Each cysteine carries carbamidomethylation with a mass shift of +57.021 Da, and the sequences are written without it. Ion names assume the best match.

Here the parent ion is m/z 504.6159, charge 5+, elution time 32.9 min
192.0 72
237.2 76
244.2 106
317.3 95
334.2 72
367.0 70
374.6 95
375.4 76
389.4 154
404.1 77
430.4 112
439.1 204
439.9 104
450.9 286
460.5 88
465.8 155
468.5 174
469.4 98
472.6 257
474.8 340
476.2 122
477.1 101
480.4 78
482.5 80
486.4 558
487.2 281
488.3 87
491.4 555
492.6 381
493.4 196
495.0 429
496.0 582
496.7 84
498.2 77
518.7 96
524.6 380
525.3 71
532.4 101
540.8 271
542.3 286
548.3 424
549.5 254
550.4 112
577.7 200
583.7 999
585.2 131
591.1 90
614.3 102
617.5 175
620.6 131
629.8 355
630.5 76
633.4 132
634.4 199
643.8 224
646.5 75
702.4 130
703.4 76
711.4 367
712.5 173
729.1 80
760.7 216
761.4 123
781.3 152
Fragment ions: 450.9 = y8²⁺, 614.3 = y11²⁺, 729.1 = y14²⁺, 486.4 = y14³⁺, 524.6 = y15³⁺, 548.3 = y16³⁺, 629.8 = y18³⁺, 244.2 = b2, 633.4 = b5, 317.3 = b5²⁺, 374.6 = b6²⁺, 439.1 = b7²⁺, 474.8 = b8²⁺, 532.4 = b9²⁺, 711.4 = b13²⁺, 760.7 = b14²⁺
Interpretation: SREMEDEADGGDEVVNSDDHKGK (0.99)
Modified residues: none | Cleavages seen: 10 of 22 | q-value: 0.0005

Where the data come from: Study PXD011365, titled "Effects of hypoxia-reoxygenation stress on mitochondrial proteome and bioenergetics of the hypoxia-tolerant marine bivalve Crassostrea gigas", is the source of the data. The sample was taken from Magallana gigas. Recorded for this sample: material: gill mitochondria; extract: phosphoprotein-enriched mitochondrial proteins. The protein sample was treated with trypsin for digestion. The technique used to fragment the peptides was CID. Fragment m/z values are accurate only to about 0.5.